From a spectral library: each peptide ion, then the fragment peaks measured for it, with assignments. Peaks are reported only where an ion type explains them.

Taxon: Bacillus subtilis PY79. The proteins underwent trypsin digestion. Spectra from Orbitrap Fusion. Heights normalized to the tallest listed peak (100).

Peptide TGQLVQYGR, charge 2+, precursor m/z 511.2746
101.071 29 Imm-Q
136.076 13 Imm-Y
158.092 9 y1-NH3
159.076 17 b2
175.119 18 y1
186.087 12 internal-GQ
215.114 8 y2-NH3
228.134 10 internal-VQ
232.140 13 y2
259.140 5 a3
264.134 6 internal-QY-CO
269.125 4 b3-H2O
287.135 32 b3
292.130 3 internal-QY
299.172 4 internal-GQL
341.219 7 internal-QLV
378.178 14 y3-NH3
395.204 26 y3
400.220 4 b4
505.253 11 y4-H2O
506.237 18 y4-NH3
523.263 56 y4
605.306 3 y5-NH3
622.332 100 y5
735.417 86 y6
846.449 10 y7-NH3
863.474 13 y7
903.469 5 y8-NH3
920.496 12 y8
How sure: 0.99

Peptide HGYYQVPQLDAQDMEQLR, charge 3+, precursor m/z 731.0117
101.071 19 Imm-Q
110.071 38 Imm-H
136.076 46 Imm-Y
175.119 39 y1
195.088 34 b2
197.128 12 internal-VP
200.103 12 internal-AQ
226.119 100 internal-PQ
244.093 12 internal-QD
288.203 13 y2
339.203 14 internal-PQL
340.141 30 b3-H2O
358.151 37 b3
416.262 28 y3
454.230 22 internal-PQLD
493.221 13 a4
521.215 35 b4
545.306 21 y4
621.278 12 a5
649.275 82 b5
676.346 76 y5
720.348 44 a6
748.343 84 b6
791.373 60 y6
902.407 30 y7-NH3
919.433 35 y7
973.450 16 b8
990.469 73 y8
1105.495 75 y9
1218.580 45 y10
1329.614 18 y11-NH3
How sure: 0.99

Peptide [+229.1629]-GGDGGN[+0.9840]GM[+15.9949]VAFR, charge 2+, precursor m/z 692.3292
120.081 15 Imm-F
175.119 31 y1
230.170 54 whole tag
259.197 3 a1
287.192 6 b1
305.161 19 y2-NH3
322.188 5 y2
344.214 3 b2
376.198 10 y3-NH3
393.226 3 y3
431.246 6 a3
459.241 36 b3
475.268 5 y4-NH3
492.295 7 y4
516.263 4 b4
573.285 11 b5
632.354 100 y6-CH4SO
660.331 79 precursor-CH4SO^2
688.312 55 b6
717.334 5 a7
745.334 32 b7
747.383 7 y7-CH4SO
828.372 31 b8-CH4SO
861.425 28 y9-CH4SO
892.367 5 b8
927.438 11 b9-CH4SO
998.479 7 b10-CH4SO
How sure: 0.99

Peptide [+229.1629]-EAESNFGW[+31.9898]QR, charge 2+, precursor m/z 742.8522
112.087 7 Imm-R-NH3
120.081 17 Imm-F
158.092 10 y1-NH3
175.119 38 y1
230.170 81 whole tag
286.151 12 y2-NH3
303.178 32 y2
331.218 32 a1
359.213 43 b1
402.255 8 a2
423.167 8 internal-FGW[+31.9898]
430.250 23 b2
504.221 83 y3-NH3
531.298 14 a3
559.293 44 b3
561.243 5 y4-NH3
578.270 7 y4
618.330 6 a4
628.316 5 b4-H2O
646.326 21 b4
708.312 6 y5-NH3
725.339 9 y5
732.374 14 a5
760.369 50 b5
822.355 6 y6-NH3
839.381 7 y6
879.444 18 a6
907.437 13 b6
926.414 34 y7
964.459 22 b7
1055.457 9 y8
1126.492 41 y9
1154.532 6 a8
1182.527 7 b8
1484.700 100 precursor
How sure: 0.90

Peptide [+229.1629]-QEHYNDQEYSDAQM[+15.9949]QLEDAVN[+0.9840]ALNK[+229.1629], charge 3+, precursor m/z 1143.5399
101.071 5 Imm-Q
136.076 10 Imm-Y
230.171 62 whole tag
245.078 3 internal-ED
258.109 4 internal-QE
276.102 11 internal-QM[+15.9949]
330.235 5 a1
358.230 13 b1
376.277 37 y1
394.202 6 b4^2
459.279 6 a2
473.294 6 y2-NH3
487.273 35 b2
490.320 38 y2
596.337 20 a3
603.404 29 y3
624.332 56 b3
674.441 84 y4
759.401 11 a4
772.443 13 y5-NH3
787.395 21 b4
789.469 87 y5
819.849 9 b11^2
888.537 24 y6
901.440 30 b5
959.573 14 y7
999.445 3 b6-NH3
1016.466 100 b6
1074.600 11 y8
1127.501 8 b7-NH3
1203.643 11 y9
1245.575 7 a8
1256.547 18 b8-NH3
1273.565 66 b8
1419.607 7 b9-NH3
1436.634 11 b9
1621.668 24 b11-NH3
1638.688 8 b11
1709.730 17 b12
1837.774 7 b13
How sure: 0.99